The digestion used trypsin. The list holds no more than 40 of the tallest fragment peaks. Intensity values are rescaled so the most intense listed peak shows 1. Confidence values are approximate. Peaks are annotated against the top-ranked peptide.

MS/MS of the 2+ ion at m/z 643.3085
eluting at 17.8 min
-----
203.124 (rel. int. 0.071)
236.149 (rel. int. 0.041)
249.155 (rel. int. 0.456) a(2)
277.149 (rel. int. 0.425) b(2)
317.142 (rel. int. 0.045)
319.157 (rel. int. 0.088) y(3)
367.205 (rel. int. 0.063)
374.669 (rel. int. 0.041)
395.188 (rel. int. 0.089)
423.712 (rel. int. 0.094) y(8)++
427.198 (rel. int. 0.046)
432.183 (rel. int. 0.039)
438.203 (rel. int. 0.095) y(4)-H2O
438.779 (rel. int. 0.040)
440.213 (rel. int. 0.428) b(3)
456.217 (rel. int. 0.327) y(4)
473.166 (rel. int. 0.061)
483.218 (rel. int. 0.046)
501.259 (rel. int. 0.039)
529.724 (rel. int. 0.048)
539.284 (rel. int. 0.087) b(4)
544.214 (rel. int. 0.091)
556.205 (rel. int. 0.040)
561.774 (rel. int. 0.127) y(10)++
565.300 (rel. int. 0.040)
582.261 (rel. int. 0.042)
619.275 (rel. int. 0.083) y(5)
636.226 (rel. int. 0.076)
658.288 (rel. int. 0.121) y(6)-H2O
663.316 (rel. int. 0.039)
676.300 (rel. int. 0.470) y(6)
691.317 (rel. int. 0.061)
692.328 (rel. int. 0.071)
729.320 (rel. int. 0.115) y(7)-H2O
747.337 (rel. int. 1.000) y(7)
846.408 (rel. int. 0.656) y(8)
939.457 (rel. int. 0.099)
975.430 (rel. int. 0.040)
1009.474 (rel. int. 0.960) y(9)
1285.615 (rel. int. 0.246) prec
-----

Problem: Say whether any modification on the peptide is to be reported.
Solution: No, nothing to report.

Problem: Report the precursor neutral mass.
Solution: In daltons, 1284.602, from (m/z − 1.00728) × 2.

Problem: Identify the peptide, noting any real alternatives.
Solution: YLYVAGYHDGK, confident, 99%

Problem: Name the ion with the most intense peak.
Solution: m/z 747.337 is identified as y(7), representing the last 7 residues (AGYHDGK), charge 1+.

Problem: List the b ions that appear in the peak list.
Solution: b2, b3 and b4.

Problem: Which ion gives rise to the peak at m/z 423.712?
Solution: m/z 423.712 is y(8)++: the last 8 residues (VAGYHDGK), charge 2+.